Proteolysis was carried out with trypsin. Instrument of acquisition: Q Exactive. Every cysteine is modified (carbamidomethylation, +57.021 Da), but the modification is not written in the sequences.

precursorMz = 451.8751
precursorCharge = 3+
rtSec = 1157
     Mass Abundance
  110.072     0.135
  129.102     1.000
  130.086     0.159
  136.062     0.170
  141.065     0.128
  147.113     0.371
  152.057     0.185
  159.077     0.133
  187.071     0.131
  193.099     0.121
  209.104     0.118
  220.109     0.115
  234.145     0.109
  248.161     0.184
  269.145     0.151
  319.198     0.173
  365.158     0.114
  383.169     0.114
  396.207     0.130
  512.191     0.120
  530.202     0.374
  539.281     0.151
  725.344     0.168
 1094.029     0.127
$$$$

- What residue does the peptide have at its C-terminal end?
  Lysine, written K.

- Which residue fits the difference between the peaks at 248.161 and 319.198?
  For a gap of 71.037, the match is alanine (A), with residue mass 71.037.

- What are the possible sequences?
  AHSSM(ox)VGEGYATK, probability 0.99

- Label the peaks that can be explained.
    110.072 Imm-H
  129.102 y1-18
  130.086 y1-17
  147.113 y1
  159.077 internal-GE-28
  187.071 internal-GE
  209.104 b2
  248.161 y2
  319.198 y3
  365.158 b4-18
  383.169 b4
  512.191 b5-18
  530.202 b5
  539.281 y5
  725.344 y7

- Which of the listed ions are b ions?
  b2, b4 and b5.

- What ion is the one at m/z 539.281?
  The identity of the m/z 539.281 peak is y5: the last 5 residues (GYATK), charge 1+.

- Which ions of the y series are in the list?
  y1, y2, y3, y5 and y7.